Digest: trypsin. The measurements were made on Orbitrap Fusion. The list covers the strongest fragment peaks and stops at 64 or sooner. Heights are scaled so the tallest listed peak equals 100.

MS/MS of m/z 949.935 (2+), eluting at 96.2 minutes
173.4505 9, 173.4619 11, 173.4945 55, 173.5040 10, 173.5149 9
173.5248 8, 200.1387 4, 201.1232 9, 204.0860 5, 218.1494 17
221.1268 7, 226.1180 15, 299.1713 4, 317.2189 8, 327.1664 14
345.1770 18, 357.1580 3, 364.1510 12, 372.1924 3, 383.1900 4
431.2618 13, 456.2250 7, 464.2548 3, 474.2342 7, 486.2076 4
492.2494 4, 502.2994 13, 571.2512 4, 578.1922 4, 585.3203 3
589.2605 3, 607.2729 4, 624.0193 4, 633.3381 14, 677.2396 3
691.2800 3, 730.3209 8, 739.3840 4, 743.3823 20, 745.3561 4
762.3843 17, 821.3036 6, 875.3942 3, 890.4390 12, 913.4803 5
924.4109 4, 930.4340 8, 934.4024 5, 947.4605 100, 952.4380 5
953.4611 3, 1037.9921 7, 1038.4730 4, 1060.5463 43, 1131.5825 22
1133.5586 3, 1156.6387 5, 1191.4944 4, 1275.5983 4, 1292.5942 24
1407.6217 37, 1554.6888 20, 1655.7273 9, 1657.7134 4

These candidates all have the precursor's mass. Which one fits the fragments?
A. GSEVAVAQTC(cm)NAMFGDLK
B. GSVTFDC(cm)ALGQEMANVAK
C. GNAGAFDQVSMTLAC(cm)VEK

Chosen: B (GSVTFDC(cm)ALGQEMANVAK). Count of matched b and y ions: 0 for A, 18 for B and 3 for C.

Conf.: confident, 99%
Marked peaks: 200.1387 -> y2-H2O | 201.1232 -> y2-NH3 | 218.1494 -> y2 | 226.1180 -> b3-H2O | 299.1713 -> internal LGQ | 317.2189 -> y3 | 327.1664 -> b4-H2O | 345.1770 -> b4 | 364.1510 -> internal TFD | 431.2618 -> y4 | 474.2342 -> y9++ | 492.2494 -> b5 | 502.2994 -> y5 | 589.2605 -> b6-H2O | 607.2729 -> b6 | 633.3381 -> y6 | 745.3561 -> y7-NH3 | 762.3843 -> y7 | 890.4390 -> y8 | 930.4340 -> y9-NH3 | 934.4024 -> b9-H2O | 947.4605 -> y9 | 1060.5463 -> y10 | 1131.5825 -> y11 | 1292.5942 -> y12 | 1407.6217 -> y13 | 1554.6888 -> y14 | 1655.7273 -> y15